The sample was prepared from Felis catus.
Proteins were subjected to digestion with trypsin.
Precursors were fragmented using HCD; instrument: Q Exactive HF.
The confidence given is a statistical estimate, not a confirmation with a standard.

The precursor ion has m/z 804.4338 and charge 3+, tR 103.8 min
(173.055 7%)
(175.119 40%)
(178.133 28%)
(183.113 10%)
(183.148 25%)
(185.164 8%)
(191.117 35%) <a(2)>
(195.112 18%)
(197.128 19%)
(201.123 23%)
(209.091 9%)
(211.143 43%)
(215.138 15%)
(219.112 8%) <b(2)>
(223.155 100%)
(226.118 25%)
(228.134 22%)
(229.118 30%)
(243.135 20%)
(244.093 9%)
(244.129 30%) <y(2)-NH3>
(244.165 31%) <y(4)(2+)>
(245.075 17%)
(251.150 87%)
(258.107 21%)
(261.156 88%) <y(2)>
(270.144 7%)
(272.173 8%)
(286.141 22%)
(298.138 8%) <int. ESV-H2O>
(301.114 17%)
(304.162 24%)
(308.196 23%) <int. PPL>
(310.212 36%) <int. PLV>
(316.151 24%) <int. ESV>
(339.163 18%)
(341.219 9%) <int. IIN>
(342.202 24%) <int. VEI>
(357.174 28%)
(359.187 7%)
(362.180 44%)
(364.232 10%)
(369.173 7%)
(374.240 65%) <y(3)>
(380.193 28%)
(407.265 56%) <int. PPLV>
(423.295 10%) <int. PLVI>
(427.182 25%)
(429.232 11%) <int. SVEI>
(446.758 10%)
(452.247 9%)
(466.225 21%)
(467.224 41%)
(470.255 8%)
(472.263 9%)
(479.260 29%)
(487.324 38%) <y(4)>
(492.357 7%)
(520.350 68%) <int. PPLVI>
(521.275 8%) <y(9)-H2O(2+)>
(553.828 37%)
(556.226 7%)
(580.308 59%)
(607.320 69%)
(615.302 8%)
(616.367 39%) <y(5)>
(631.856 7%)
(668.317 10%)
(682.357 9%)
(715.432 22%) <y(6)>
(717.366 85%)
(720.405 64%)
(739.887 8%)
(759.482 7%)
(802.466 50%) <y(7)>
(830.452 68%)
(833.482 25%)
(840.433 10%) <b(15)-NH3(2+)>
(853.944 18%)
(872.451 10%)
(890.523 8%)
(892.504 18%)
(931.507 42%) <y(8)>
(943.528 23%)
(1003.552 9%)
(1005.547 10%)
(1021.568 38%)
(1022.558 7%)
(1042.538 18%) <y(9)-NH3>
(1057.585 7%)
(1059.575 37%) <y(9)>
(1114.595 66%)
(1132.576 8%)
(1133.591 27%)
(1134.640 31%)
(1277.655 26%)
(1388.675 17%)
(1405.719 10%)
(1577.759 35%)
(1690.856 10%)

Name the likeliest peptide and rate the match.
1) FAPPLVIKEDEIQESVEIINK (0.99)

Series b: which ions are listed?
b2.

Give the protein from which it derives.
Ornithine aminotransferase (OAT, A0ABI7WPD1), residues 462 to 482.

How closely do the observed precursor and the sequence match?
Compared with the calculated m/z (804.4405), the error amounts to -8.3 ppm.

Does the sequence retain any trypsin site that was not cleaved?
1 missed, following K8.